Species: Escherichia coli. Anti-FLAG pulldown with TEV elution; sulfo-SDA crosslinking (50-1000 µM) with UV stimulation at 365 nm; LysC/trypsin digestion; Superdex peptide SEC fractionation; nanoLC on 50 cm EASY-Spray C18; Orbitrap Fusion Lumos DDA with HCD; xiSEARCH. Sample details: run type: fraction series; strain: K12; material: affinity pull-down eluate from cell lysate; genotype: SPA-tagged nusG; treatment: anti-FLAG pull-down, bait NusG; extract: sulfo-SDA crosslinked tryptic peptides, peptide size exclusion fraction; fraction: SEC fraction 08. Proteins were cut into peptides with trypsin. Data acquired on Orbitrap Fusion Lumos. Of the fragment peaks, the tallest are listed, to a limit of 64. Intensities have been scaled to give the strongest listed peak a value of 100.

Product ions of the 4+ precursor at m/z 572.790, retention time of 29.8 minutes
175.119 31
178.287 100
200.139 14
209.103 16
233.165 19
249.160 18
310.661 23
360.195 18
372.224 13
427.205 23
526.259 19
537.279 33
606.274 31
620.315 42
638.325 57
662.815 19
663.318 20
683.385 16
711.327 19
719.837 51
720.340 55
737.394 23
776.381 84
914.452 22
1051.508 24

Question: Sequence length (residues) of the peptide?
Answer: Residue count: 19.

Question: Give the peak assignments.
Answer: 776.38: y12²⁺; 638.33: b6; 720.34: y11²⁺ isotope; 719.84: y11²⁺; 620.32: b6-H2O; 537.28: b5; 175.12: y1; 606.27: y9²⁺; 1051.51: y8; 310.66: b6-H2O²⁺; 427.21: y3; 737.39: b7; 914.45: y7; 663.32: y10²⁺ isotope; 711.33: y11-NH3²⁺; 662.82: y10²⁺; 526.26: y8²⁺; 360.20: b7-H2O²⁺; 209.10: b2

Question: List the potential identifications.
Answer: HALTNTVINLC[Carbamidomethyl]HC[Carbamidomethyl]TLLHDR
Estimated probability: 0.99
Other contenders: -

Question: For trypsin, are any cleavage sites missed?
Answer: None were missed.